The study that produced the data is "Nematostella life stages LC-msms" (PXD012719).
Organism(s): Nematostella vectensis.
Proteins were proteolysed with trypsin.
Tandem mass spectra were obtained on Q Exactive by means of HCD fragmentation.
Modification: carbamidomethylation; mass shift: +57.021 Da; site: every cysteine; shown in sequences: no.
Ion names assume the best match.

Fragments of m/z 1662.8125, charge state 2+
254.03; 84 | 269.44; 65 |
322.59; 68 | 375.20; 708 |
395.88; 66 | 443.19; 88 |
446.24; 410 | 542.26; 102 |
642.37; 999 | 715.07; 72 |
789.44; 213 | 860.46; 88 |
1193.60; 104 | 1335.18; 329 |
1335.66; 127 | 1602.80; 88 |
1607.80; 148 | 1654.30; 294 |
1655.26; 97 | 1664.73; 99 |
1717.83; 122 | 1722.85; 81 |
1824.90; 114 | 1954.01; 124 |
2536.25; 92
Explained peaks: {"y3+": 375.20, "y4+": 446.24, "y6+": 642.37, "y7+": 789.44, "y8+": 860.46, "y10+": 1193.60, "y14+": 1607.80, "y15+": 1722.85, "b4+": 443.19, "b5+": 542.26, "b14+": 1602.80, "b15+": 1717.83, "parent-NH3++": 1654.30}
Peptide matches:
1. DQAQVDFLDDLLKTDGELDFWAFPVAPMK [very likely, 90%]
PTMs: none
Chemical formula: C153H226N34O47S
Mass error: +1.3 ppm
Matched intensity: 72%
Stretches of unproven order: D1-Q4, D6-T14, G16-D19, F20-W21, P24-V25, P27-K29